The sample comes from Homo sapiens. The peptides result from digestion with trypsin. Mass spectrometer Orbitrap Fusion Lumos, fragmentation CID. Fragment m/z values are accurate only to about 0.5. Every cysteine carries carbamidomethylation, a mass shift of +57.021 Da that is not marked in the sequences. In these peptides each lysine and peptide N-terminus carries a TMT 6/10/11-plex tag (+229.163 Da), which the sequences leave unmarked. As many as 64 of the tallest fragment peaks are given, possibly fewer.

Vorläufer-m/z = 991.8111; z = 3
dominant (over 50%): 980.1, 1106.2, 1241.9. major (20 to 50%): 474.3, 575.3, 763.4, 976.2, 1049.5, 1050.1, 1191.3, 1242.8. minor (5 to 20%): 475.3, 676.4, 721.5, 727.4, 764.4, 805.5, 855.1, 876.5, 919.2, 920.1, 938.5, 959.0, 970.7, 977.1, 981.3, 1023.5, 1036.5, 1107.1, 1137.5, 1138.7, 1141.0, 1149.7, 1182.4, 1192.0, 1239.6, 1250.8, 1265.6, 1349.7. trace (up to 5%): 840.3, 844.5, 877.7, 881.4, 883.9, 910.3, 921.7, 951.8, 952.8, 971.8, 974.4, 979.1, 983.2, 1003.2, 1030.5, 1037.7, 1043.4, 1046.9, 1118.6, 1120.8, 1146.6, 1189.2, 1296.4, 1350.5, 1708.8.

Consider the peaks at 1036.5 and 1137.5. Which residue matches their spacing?
The spacing comes out at 101.0. That corresponds to threonine (T), residue mass 101.0.

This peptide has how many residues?
Peptide length = 25 residues.

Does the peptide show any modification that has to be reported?
None.

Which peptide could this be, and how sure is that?
1) GAFGDMLDTPDPYVELFISTTPDSR: 90%

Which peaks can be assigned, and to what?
{"y4": 474.3, "y5": 575.3, "y6": 676.4, "y7": 763.4, "y8": 876.5, "y9": 1023.5, "y11": 1265.6, "y16++": 919.2, "b8": 1036.5, "b9": 1137.5, "b11": 1349.7, "b13++": 805.5, "b14": 1708.8, "b14++": 855.1, "b16++": 976.2, "b17++": 1049.5, "b18++": 1106.2, "b19++": 1149.7, "b21++": 1250.8, "y10-H2O": 1118.6, "b20-H2O++": 1191.3, "b21-H2O++": 1241.9, "y4 iso1": 475.3, "y8 iso1": 877.7, "b9 iso1": 1138.7, "b11 iso1": 1350.5}

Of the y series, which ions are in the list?
y4, y5, y6, y7, y8, y9, y11 and y16.

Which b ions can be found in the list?
b8, b9, b11, b13, b14, b16, b17, b18, b19 and b21.

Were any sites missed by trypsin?
None.

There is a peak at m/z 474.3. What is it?
It is y4 at m/z 474.3: the last 4 residues (PDSR), charge 1+.